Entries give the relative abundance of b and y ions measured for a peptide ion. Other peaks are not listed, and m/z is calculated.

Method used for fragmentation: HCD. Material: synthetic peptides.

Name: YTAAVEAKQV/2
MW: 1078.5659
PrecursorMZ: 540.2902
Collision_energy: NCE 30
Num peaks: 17
118.086 15 y1
246.145 18 y2
265.118 90 b2
336.155 27 b3
337.198 8 y6++
374.240 37 y3
407.193 37 b4
445.277 44 y4
506.261 14 b5
574.320 57 y5
673.388 65 y6
706.341 9 b7
744.425 46 y7
815.462 100 y8
834.436 9 b8
916.510 22 y9
962.494 11 b9

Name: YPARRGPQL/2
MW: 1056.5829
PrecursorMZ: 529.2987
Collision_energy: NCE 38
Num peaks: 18
132.102 16 y1
260.160 9 y2
261.123 41 b2
322.685 34 b5++
332.160 6 b3
351.196 34 b6++
357.213 28 y3
363.722 6 y6++
399.241 12 y7++
399.722 72 b7++
414.235 16 y4
447.767 100 y8++
463.751 81 b8++
488.262 19 b4
570.336 41 y5
644.363 19 b5
797.474 12 y7
894.527 12 y8

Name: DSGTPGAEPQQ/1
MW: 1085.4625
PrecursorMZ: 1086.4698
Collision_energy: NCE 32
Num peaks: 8
147.076 2 y1
275.135 10 y2
361.135 3 b4
372.188 100 y3
501.230 4 y4
586.247 2 b7
715.289 5 b8
726.342 39 y7

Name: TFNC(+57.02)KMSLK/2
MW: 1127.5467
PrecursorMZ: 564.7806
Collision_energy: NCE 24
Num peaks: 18
147.113 25 y1
249.123 37 b2
260.197 8 y2
347.229 11 y3
363.166 6 b3
383.701 1 y6++
440.723 56 y7++
478.269 10 y4
514.257 39 y8++
523.197 3 b4
606.364 10 y5
651.292 4 b5
766.395 22 y6
782.332 6 b6
869.364 8 b7
880.438 100 y7
982.448 16 b8
1027.506 2 y8

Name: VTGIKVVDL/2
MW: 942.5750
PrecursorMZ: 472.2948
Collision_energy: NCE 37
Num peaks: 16
132.102 69 y1
201.123 100 b2
247.129 53 y2
258.145 14 b3
346.197 6 y3
371.229 21 b4
372.237 3 y7++
445.266 2 y4
499.324 99 b5
573.361 44 y5
598.392 77 b6
686.445 6 y6
697.461 10 b7
743.466 22 y7
812.488 9 b8
844.514 18 y8

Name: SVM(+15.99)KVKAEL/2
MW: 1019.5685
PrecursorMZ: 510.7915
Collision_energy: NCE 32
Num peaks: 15
132.102 27 y1
187.108 91 b2
261.145 9 y2
332.182 11 y3
334.143 24 b3
380.723 11 b7++
417.741 89 y7++
445.244 23 b8++
460.277 55 y4
467.276 21 y8++
559.345 53 y5
561.307 29 b5
687.440 58 y6
760.439 15 b7
834.475 100 y7

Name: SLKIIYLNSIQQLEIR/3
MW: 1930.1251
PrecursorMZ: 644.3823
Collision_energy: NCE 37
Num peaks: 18
175.119 24 y1
201.123 9 b2
288.203 34 y2
329.218 4 b3
417.246 18 y3
442.302 23 b4
516.808 1 b9++
530.330 21 y4
555.386 22 b5
658.388 40 y5
718.450 26 b6
786.447 100 y6
831.534 14 b7
899.531 15 y7
945.577 2 b8
986.563 15 y8
1032.609 4 b9
1100.606 9 y9

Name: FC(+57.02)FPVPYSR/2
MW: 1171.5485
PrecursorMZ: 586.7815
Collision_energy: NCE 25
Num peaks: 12
308.106 56 b2
359.698 3 y6++
433.232 16 y7++
455.175 15 b3
513.247 4 y8++
522.267 21 y4
552.228 2 b4
621.336 3 y5
651.296 3 b5
718.388 100 y6
865.457 61 y7
1025.487 2 y8

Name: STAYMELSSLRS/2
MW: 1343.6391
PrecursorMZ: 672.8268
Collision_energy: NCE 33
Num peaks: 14
106.050 2 y1
189.087 19 b2
260.124 28 b3
262.151 6 y2
375.235 4 y3
423.187 13 b4
462.267 24 y4
549.299 56 y5
554.228 2 b5
662.383 55 y6
791.426 80 y7
922.466 100 y8
1085.530 51 y9
1156.567 35 y10

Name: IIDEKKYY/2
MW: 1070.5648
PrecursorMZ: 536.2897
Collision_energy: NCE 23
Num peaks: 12
182.081 8 y1
227.175 32 b2
342.202 7 b3
345.145 10 y2
423.206 25 y6++
445.753 19 b7++
479.748 47 y7++
601.334 11 y4
727.435 11 b6
730.377 9 y5
845.404 100 y6
958.488 23 y7

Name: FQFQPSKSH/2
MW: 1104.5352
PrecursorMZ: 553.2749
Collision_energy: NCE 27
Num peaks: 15
156.077 18 y1
243.109 9 y2
276.134 89 b2
371.204 3 y3
415.711 6 y7++
423.203 15 b3
458.236 4 y4
479.741 8 y8++
551.261 7 b4
555.289 100 y5
648.314 2 b5
683.347 6 y6
830.416 66 y7
950.473 5 b8
958.474 1 y8

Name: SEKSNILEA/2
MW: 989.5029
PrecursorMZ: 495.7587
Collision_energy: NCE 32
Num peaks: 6
217.082 8 b2
219.098 13 y2
345.177 5 b3
546.252 25 b5
659.336 100 b6
772.420 18 b7

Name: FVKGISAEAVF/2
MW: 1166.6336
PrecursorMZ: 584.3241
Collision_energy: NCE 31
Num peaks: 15
166.086 63 y1
247.144 10 b2
265.155 31 y2
352.211 4 b7++
375.239 2 b3
416.732 47 b8++
432.261 3 b4
452.250 26 b9++
545.345 13 b5
632.377 6 b6
703.414 13 b7
832.456 42 b8
903.493 100 b9
921.504 4 y9
1002.562 13 b10